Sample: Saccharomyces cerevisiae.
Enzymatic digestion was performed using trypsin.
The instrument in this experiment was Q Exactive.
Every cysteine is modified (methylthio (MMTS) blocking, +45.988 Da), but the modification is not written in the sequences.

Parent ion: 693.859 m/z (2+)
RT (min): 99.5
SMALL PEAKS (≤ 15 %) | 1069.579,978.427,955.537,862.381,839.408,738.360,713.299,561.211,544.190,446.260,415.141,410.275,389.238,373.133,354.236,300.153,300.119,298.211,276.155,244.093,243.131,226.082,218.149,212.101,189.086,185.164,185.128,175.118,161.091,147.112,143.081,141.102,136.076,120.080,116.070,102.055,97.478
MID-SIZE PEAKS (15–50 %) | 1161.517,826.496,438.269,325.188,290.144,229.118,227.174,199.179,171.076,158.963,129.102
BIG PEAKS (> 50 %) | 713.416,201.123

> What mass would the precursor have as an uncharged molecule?
A neutral mass of 1385.703 Da follows from (m/z − 1.00728) × 2.

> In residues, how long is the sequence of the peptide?
Length: 12 residues.

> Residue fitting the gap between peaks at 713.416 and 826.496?
A difference of 113.080 is observed; it matches leucine or isoleucine (L/I), residue mass 113.084.

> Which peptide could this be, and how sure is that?
  STENEIPNLIEK (0.99)

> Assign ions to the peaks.
102.055  Imm-E
129.102  y1-H2O
147.112  y1
161.091  a2
171.076  b2-H2O
189.086  b2
276.155  y2
300.119  b3-H2O
325.188  internal IPN
373.133  internal ENE
389.238  y3
415.141  b4-NH3
438.269  internal IPNL
544.190  b5-NH3
561.211  b5
713.416  y6
826.496  y7
955.537  y8
1069.579  y9
Probably mixed in: DLATM[Oxidation]TYEEVAK (2+, m/z 693.83): y2 218.149, b2 229.118, b3 300.153, y4 446.260, y6 738.360, y7 839.408